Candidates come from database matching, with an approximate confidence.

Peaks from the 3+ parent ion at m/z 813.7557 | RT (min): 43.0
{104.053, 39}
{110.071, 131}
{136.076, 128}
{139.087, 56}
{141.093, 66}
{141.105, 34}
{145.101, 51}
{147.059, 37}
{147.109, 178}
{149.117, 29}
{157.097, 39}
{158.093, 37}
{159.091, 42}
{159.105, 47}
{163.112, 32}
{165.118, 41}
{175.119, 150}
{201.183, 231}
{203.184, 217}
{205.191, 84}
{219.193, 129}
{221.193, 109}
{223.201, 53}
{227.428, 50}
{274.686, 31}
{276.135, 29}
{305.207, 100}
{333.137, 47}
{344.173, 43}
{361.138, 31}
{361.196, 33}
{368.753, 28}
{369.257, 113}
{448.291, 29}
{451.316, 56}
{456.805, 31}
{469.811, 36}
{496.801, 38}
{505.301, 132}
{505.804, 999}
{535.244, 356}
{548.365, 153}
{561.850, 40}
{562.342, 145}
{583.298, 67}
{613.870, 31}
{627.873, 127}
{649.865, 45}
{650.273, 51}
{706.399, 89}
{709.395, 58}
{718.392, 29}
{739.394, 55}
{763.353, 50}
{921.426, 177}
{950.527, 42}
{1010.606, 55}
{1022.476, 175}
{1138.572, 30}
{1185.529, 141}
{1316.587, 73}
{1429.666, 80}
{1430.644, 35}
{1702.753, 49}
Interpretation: [iTRAQ8plex]-K[iTRAQ8plex]GTDIMYTGTLDC[Propionamide]WR 90%
Modified residues: an iTRAQ 8-plex tag on the N-terminus, an iTRAQ 8-plex tag on K1 and propionamide on C13; Theoretical neutral mass: 2438.2548 Da; Intensity explained: 54%; Bonds covered: 12 of 14; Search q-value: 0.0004; Taxon: Capra hircus; Precursor neutral mass: 2438.245 Da
Matched peaks:
175.119 y1
361.196 y2
535.244 y3
650.273 y4
763.353 y5
921.426 y7
1022.476 y8
1185.529 y9
1316.587 y10
1429.666 y11
1702.753 y14
369.257 b1++
448.291 b3++
1010.606 b4
505.804 b4++
562.342 b5++
627.873 b6++
709.395 b7++
158.093 y1-NH3
344.173 y2-NH3
496.801 b4-H2O++
104.053 imm. M
136.076 imm. Y
159.091 imm. W

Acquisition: Organism: Capra hircus. Conditions of this sample: strain: Anhui white goat; material: ovary; itraq mix: prepubertal and pubertal ovaries. Enzyme used for proteolysis: trypsin. Note that the instrument was Q Exactive HF.